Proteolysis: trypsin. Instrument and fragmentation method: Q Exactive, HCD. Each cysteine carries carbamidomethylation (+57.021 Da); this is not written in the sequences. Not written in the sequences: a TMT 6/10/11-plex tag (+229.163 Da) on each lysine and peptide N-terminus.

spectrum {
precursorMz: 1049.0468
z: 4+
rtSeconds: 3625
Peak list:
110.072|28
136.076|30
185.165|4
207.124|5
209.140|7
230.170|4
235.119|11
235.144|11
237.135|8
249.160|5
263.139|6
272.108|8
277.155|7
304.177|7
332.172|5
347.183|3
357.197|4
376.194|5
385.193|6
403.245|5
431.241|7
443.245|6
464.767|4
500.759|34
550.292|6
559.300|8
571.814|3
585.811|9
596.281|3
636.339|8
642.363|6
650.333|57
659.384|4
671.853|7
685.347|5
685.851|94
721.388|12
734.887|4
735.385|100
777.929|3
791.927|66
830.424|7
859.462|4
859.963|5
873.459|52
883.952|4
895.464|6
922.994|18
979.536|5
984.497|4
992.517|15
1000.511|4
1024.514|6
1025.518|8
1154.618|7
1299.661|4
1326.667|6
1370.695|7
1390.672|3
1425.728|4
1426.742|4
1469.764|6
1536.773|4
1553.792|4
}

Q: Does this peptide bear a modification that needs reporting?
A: Yes, the peptide is modified: oxidation on M28.

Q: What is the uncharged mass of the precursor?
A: In daltons, 4192.158, from (m/z − 1.00728) × 4.

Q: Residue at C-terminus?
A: Threonine, T.

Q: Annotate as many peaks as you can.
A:
1390.672  y12
1024.514  y18++
659.384  b3
443.245  b5++
1000.511  b6
500.759  b6++
550.292  b7++
585.811  b8++
1299.661  b9
650.333  b9++
1370.695  b10
685.851  b10++
1469.764  b11
735.385  b11++
791.927  b12++
873.459  b13++
922.994  b14++
979.536  b15++
859.462  b21+++
992.517  b25+++
1154.618  y10-CH4SO
1326.667  y12-CH4SO
1425.728  y13-CH4SO
1553.792  y14-CH4SO
642.363  b3-NH3
207.124  int. PH-CO
209.140  int. HV-CO
235.119  int. PH
235.144  int. YV-CO
237.135  int. HV
249.160  int. IY-CO
263.139  int. YV
277.155  int. IY
332.172  int. PPH
431.241  int. PPHV
559.300  int. PPHVQ
110.072  Imm-H
136.076  Imm-Y
230.170  cleaved tag
1426.742  y13-CH4SO iso1

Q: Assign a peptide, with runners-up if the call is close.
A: CLRPEDVAEAVIYVLSTPPHVQVGDIQM[Oxidation]RPTEQVT - secure, 99%

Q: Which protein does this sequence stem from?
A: Dehydrogenase/reductase SDR family member 11 (Dhrs11, Q3U0B3), residues 226 to 260.